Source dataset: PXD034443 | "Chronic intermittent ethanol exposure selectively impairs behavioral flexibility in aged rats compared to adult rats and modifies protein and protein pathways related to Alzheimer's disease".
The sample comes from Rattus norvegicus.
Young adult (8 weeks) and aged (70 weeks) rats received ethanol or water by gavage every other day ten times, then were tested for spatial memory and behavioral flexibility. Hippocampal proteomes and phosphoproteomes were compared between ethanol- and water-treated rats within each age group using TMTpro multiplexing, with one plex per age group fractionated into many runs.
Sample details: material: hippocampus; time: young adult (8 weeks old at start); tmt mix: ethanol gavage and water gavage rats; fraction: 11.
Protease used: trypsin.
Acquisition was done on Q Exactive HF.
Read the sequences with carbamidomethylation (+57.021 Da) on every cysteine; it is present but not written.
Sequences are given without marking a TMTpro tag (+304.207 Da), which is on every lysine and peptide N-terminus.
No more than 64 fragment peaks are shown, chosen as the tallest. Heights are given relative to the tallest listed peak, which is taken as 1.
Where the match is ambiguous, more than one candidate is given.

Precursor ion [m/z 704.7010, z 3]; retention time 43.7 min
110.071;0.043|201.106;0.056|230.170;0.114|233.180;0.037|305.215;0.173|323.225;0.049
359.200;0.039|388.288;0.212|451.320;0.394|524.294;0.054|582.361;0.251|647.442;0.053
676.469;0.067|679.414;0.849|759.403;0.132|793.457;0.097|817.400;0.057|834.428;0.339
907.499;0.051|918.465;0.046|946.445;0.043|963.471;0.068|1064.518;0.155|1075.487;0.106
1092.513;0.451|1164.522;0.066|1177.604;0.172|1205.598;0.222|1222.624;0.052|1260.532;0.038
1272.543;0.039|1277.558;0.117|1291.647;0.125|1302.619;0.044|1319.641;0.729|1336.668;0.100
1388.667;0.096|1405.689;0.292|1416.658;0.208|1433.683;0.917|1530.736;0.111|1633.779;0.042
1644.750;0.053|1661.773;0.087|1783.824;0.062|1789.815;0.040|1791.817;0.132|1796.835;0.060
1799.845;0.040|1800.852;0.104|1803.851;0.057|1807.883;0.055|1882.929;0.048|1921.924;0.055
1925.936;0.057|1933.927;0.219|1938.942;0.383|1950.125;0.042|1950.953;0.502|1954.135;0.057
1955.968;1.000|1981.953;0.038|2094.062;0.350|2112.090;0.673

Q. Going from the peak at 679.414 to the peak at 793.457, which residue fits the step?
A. The gap comes to 114.043. The residue that fits is asparagine (N), residue mass 114.043.

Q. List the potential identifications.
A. EREDEELNNPMK (prob. 98%)

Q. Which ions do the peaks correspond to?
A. 305.215 is cleaved tag; 451.320 is y1; 582.361 is y2; 679.414 is y3; 793.457 is y4; 817.400 is b4-NH3; 834.428 is b4; 907.499 is y5; 946.445 is b5-NH3; 963.471 is b5; 1064.518 is a6; 1075.487 is b6-NH3; 1092.513 is b6; 1177.604 is a7; 1205.598 is b7; 1291.647 is a8; 1302.619 is b8-NH3; 1319.641 is b8; 1405.689 is a9; 1416.658 is b9-NH3; 1433.683 is b9; 1530.736 is b10; 1633.779 is a11; 1644.750 is b11-NH3; 1661.773 is b11; 2112.090 is parent

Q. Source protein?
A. Splicing factor YJU2 (Yju2, A2VD11), residues 124 to 135 (other genes whose proteins hold it: 2).